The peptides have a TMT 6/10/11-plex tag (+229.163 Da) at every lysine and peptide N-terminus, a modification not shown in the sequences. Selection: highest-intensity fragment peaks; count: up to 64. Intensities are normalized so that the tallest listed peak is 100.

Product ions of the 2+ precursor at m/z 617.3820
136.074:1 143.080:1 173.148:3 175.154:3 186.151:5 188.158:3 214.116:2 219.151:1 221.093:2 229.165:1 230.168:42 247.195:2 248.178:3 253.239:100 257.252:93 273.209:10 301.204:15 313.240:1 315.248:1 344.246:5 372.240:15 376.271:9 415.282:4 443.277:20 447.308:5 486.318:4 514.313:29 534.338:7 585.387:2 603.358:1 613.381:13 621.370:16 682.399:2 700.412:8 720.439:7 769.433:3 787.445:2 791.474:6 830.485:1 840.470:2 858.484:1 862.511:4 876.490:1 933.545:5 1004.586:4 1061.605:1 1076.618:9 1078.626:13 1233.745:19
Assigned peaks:
m/z 214.116: int(AAA)
m/z 230.168: cleaved tag
m/z 273.209: a1
m/z 301.204: b1
m/z 344.246: a2
m/z 372.240: b2
m/z 376.271: y1
m/z 415.282: a3
m/z 443.277: b3
m/z 447.308: y2
m/z 486.318: a4
m/z 514.313: b4
m/z 534.338: y3
m/z 585.387: a5
m/z 603.358: y4-18
m/z 613.381: b5
m/z 621.370: y4
m/z 682.399: b6-18
m/z 700.412: b6
m/z 720.439: y5
m/z 769.433: b7-18
m/z 787.445: b7
m/z 791.474: y6
m/z 830.485: a8
m/z 840.470: b8-18
m/z 858.484: b8
m/z 862.511: y7
m/z 933.545: y8
m/z 1233.745: p
Rank 1: AAAAVSSAK, almost certain, 99%
Mods: only the fixed ones
Formula: C48[13C]8H98N12[15N]2O16
Calculated mass: 1232.7494 Da
Precursor error: +0.0 ppm
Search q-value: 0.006
From protein: 5-formyltetrahydrofolate cyclo-ligase (MTHFS, P49914)
Residues: 2-10
Measured neutral mass: 1232.749 Da
Residues the ladder does not order: none

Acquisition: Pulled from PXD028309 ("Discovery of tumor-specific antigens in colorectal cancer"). The biological source of the sample is Homo sapiens. Experimental condition: material: cells; strain: RKO; clinical group: colorectal carcinoma; extract: MHC class I immunoprecipitation (W6/32); tmt channels: four technical replicates of one cell line (126-129). The proteins underwent trypsin digestion. Acquisition was done on Orbitrap Exploris 480.